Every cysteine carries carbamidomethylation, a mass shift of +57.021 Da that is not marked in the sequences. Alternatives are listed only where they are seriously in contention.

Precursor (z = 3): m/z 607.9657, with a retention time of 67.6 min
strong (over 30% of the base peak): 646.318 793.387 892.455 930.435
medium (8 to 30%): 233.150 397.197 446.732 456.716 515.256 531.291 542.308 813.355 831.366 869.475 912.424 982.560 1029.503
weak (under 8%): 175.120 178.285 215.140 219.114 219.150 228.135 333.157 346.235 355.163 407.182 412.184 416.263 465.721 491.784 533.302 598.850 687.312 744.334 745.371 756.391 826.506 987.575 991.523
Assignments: 175.120 (y1); 416.263 (y3); 531.291 (y4); 646.318 (y5); 793.387 (y6); 397.197 (y6++); 892.455 (y7); 446.732 (y7++); 991.523 (y8); 745.371 (y13++); 219.114 (b2); 333.157 (b3); 687.312 (b6); 744.334 (b7); 831.366 (b8); 930.435 (b9); 1029.503 (b10); 813.355 (b8-H2O); 912.424 (b9-H2O); 355.163 (internal PQE); 412.184 (internal PQEG)
Likeliest peptide: FANPQEGSVVFDDQIR (prob. 99%)
Mods: none
Formula: C80H120N22O27
Error: +3.3 ppm
Intensity explained: 71%
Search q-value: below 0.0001
Protein: Glutamate--tRNA ligase (gltX, Q8XBN2)
Position in protein: 142-157
Measured neutral mass: 1820.875 Da

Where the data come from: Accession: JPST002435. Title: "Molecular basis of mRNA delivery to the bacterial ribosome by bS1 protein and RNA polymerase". Derived from Escherichia coli. Proteolysis was carried out with trypsin. Acquisition: HCD on Orbitrap Fusion Lumos.